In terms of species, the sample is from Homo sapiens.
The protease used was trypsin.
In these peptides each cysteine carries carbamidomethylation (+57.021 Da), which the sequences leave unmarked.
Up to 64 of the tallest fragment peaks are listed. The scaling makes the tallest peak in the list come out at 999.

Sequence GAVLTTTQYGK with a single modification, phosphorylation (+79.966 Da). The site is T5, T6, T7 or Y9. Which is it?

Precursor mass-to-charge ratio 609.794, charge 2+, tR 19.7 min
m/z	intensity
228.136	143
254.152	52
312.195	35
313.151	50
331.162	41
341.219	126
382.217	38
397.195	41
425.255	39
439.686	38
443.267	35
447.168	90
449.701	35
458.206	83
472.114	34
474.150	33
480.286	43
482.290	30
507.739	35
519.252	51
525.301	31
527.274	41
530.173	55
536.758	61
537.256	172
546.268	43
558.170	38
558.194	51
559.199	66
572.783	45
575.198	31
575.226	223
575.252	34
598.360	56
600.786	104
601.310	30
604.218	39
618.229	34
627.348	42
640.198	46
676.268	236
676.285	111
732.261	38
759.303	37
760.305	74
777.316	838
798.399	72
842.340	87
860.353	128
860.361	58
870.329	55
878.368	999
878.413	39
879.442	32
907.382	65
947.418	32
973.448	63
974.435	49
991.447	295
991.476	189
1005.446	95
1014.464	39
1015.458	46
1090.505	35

Assigned site Y9: GAVLTTTQY[Phospho]GK. The ion evidence from y3 at 447.168 and y4 at 575.226 matches a modified Y9 and not a modification on T7. Modification at Y9 explains y3 at 447.168, y4 at 575.226 and y5 at 676.268; modification at T6 does not. There is a fit between y4 at 575.226, y5 at 676.268 and y6 at 777.316 and Y9, and none between y4 at 575.226, y5 at 676.268 and y6 at 777.316 and T5.

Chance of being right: 99%
Explained peaks: 228.136 (b3) | 313.151 (internal-TTQ-H2O) | 331.162 (internal-TTQ) | 341.219 (b4) | 439.686 (y7++) | 447.168 (y3) | 525.301 (b6-H2O) | 536.758 (y9-H2O++) | 537.256 (y9-NH3++) | 558.194 (y4-NH3) | 575.226 (y4) | 600.786 (precursor-H2O++) | 676.268 (y5) | 759.303 (y6-H2O) | 760.305 (y6-NH3) | 777.316 (y6) | 860.353 (y7-H2O) | 878.368 (y7) | 973.448 (y8-H2O) | 974.435 (y8-NH3) | 991.447 (y8) | 1015.458 (b9) | 1090.505 (y9)